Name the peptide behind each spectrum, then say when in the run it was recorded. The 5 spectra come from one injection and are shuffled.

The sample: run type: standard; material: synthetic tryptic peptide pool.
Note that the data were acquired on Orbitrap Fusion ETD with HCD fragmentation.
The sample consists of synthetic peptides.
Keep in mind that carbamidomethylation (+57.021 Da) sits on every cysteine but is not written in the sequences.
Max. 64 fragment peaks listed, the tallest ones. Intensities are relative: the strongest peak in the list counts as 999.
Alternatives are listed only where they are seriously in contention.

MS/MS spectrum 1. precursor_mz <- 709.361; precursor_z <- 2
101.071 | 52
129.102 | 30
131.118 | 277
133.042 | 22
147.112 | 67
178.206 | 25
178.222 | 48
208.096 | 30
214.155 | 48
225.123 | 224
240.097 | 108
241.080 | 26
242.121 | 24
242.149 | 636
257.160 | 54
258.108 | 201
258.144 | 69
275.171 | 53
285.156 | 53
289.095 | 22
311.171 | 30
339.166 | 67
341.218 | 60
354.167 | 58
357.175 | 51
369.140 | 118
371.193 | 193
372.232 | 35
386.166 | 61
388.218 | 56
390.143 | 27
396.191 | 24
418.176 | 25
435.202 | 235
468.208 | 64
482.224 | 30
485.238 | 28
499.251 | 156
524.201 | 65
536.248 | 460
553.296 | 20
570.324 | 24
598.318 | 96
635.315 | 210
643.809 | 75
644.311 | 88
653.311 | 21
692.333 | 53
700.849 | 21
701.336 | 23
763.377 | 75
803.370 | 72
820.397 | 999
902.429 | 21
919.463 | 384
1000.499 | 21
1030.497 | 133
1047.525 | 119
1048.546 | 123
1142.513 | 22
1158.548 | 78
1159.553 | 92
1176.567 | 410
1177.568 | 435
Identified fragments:
147.112	y1
275.171	y2
435.202	y3
536.248	y4
635.315	y5
763.377	y6
820.397	y7
919.463	y8
1047.525	y9
1176.567	y10
242.149	b2
371.193	b3
499.251	b4
598.318	b5
129.102	y1-H2O
257.160	y2-H2O
258.144	y2-NH3
418.176	y3-NH3
803.370	y7-NH3
1030.497	y9-NH3
1158.548	y10-H2O
643.809	y11-H2O²⁺
225.123	b2-NH3
354.167	b3-NH3
482.224	b4-NH3
214.155	a2
570.324	a5
700.849	prec-NH3²⁺
240.097	int(QE-H2O)
258.108	int(QE)
285.156	int(QVG)
289.095	int(CQ)
339.166	int(EQV-H2O)
357.175	int(EQV)
386.166	int(QEQ)
390.143	int(TCQ)
485.238	int(QEQV)
101.071	imm. Q
133.042	imm. C(cam)
644.311	y11-H2O²⁺ iso1
1048.546	y9 iso1
1159.553	y10-H2O iso1
1177.568	y10 iso1
Matches:
#1 LQEQVGQVTCQK: 99%
Retention time: 20.0 min

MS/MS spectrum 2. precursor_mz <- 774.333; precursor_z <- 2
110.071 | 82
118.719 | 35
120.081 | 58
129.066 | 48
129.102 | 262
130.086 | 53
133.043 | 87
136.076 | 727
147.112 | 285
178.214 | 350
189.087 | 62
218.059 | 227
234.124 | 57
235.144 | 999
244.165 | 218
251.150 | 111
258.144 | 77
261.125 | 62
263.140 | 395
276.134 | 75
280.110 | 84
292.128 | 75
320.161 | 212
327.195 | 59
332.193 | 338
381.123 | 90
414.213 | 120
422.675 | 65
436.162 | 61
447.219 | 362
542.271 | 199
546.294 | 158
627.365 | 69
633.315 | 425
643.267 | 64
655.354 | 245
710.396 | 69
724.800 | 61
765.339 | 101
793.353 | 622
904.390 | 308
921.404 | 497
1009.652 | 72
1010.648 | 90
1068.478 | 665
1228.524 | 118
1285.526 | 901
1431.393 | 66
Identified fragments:
147.112	y1
332.193	y3
447.219	y4
546.294	y5
633.315	y6
793.353	y7
921.404	y8
1068.478	y9
1228.524	y10
1285.526	y11
643.267	y11²⁺
724.800	y12²⁺
263.140	b2
320.161	b3
129.102	y1-H2O
130.086	y1-NH3
258.144	y2-NH3
904.390	y8-NH3
235.144	a2
765.339	prec-H2O²⁺
218.059	int(GC)
276.134	int(FQ)
381.123	int(YGC)
436.162	int(CFQ)
120.081	imm. F
133.043	imm. C(cam)
136.076	imm. Y
Matches:
#1 VYGCFQCSVDGQK: 99%
Retention time: 26.2 min

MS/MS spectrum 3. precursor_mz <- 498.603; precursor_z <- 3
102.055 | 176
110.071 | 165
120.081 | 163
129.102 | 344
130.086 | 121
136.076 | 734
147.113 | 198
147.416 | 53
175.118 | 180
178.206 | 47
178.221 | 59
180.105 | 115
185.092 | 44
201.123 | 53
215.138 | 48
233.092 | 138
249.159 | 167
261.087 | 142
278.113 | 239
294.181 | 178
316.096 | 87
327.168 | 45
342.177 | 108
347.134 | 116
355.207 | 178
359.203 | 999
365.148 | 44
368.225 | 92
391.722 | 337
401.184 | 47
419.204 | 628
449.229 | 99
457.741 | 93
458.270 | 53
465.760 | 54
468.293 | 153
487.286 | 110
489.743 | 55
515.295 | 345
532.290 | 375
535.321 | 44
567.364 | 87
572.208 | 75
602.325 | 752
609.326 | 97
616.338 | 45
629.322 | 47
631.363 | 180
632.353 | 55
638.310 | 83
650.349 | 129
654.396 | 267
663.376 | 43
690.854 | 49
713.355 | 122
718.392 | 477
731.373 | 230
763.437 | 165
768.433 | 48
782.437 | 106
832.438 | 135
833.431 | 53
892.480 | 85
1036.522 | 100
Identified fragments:
175.118	y1
359.203	y3
180.105	y3²⁺
458.270	y4
515.295	y5
602.325	y6
731.373	y7
609.326	y12²⁺
690.854	y13²⁺
650.349	b6
763.437	b7
892.480	b8
1036.522	b10
342.177	y3-NH3
713.355	y7-H2O
249.159	a2
185.092	int(PS)
201.123	int(SL)
102.055	imm. E
136.076	imm. Y
Matches:
#1 IYKASSLESGVPSR: 99%
Retention time: 24.0 min

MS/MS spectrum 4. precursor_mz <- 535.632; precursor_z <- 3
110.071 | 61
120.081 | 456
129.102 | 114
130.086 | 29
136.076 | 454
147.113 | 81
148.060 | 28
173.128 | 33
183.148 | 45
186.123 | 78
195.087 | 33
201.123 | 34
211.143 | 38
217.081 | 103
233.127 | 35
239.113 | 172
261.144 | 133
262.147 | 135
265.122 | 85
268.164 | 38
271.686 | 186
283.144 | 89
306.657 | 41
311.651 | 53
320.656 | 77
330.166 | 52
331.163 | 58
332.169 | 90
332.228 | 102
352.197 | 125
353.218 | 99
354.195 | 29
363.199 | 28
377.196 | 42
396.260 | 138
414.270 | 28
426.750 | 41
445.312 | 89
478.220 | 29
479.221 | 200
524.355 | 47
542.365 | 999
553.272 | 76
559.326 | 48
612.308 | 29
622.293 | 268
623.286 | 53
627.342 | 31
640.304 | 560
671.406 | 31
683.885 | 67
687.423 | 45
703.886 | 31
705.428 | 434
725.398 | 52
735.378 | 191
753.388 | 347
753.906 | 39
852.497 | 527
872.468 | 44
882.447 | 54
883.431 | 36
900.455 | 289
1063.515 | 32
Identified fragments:
147.113	y1
332.228	y3
445.312	y4
542.365	y5
271.686	y5²⁺
705.428	y6
353.218	y6²⁺
852.497	y7
426.750	y7²⁺
627.342	y11²⁺
683.885	y12²⁺
239.113	b2
352.197	b3
553.272	b5
640.304	b6
320.656	b6²⁺
753.388	b7
377.196	b7²⁺
900.455	b8
1063.515	b9
129.102	y1-H2O
130.086	y1-NH3
622.293	b6-H2O
311.651	b6-H2O²⁺
735.378	b7-H2O
882.447	b8-H2O
883.431	b8-NH3
612.308	a6
725.398	a7
872.468	a8
173.128	int(IS-CO)
183.148	int(PL-CO)
186.123	int(GK)
201.123	int(IS)
211.143	int(PL)
268.164	int(PLG)
396.260	int(PLGK)
110.071	imm. H
120.081	imm. F
136.076	imm. Y
623.286	b6-H2O iso1
Matches:
#1 THISNSLFYPLGKK: 99%
Retention time: 32.7 min

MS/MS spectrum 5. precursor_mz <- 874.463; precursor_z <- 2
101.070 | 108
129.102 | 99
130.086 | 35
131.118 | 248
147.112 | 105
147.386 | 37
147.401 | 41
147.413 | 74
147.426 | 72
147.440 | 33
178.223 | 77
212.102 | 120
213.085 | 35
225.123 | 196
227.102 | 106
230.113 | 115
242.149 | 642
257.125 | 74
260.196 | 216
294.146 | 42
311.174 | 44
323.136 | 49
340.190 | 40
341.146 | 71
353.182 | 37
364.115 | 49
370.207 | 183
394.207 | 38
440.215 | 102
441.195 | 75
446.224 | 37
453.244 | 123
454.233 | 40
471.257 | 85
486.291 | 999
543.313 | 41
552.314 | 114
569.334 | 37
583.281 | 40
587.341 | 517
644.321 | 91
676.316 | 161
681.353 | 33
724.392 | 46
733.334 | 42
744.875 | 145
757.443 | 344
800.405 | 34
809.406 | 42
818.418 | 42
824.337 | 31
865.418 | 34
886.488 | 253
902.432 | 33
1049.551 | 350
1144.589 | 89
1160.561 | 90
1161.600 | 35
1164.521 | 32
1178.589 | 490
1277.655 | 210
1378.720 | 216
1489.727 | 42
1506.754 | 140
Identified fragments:
147.112	y1
260.196	y2
486.291	y4
587.341	y5
757.443	y7
886.488	y8
1049.551	y9
1178.589	y10
1277.655	y11
1378.720	y12
1506.754	y13
242.149	b2
370.207	b3
471.257	b4
129.102	y1-H2O
130.086	y1-NH3
569.334	y5-H2O
1160.561	y10-H2O
1489.727	y13-NH3
744.875	y13-H2O²⁺
809.406	y14-NH3²⁺
225.123	b2-NH3
353.182	b3-NH3
453.244	b4-H2O
454.233	b4-NH3
552.314	b5-H2O
681.353	b6-H2O
212.102	int(QT-H2O)
227.102	int(PE)
230.113	int(QT)
257.125	int(QQ)
340.190	int(PEL)
101.070	imm. Q
Matches:
#1 LQQTVEYEGITPELK: 99%
Retention time: 36.5 min